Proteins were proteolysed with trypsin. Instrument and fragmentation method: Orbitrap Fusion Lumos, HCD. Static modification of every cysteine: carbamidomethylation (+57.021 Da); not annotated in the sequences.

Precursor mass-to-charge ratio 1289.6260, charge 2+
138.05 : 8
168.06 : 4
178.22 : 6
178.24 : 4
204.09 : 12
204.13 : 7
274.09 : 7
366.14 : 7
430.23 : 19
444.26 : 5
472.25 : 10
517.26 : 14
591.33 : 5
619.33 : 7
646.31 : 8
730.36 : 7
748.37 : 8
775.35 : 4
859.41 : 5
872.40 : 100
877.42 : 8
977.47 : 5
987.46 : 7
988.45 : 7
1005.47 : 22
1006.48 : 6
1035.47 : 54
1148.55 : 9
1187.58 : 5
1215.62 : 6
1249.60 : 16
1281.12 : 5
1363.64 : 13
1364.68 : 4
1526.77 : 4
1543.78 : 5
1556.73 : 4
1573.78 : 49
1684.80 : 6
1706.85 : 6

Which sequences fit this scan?
GFGPIFEEQPINTIYPEESPEGK
Chance of being right: 99%

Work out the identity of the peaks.
y2 +GK 204.13
y4 +PE 430.23
y5 +S 517.26
y6 +E 646.31
y7 +E 775.35
y8 +P 872.40
y9 +Y 1035.47
y10 +I 1148.55
y11 +T 1249.60
y12 +N 1363.64
y14 +PI 1573.78
y21++ 1187.58
b5 472.25
b6 +F 619.33
b7 +E 748.37
b8 +E 877.42
b9 +Q 1005.47
b11 +PI 1215.62
b14 +NTI 1543.78
b15 +Y 1706.85
y14-NH3 1556.73
y15-NH3 1684.80
b7-H2O 730.36
b8-H2O 859.41
b9-H2O 987.46
b9-NH3 988.45
b14-NH3 1526.77
a5 444.26
a6 591.33
a9 977.47
precursor-NH3++ 1281.12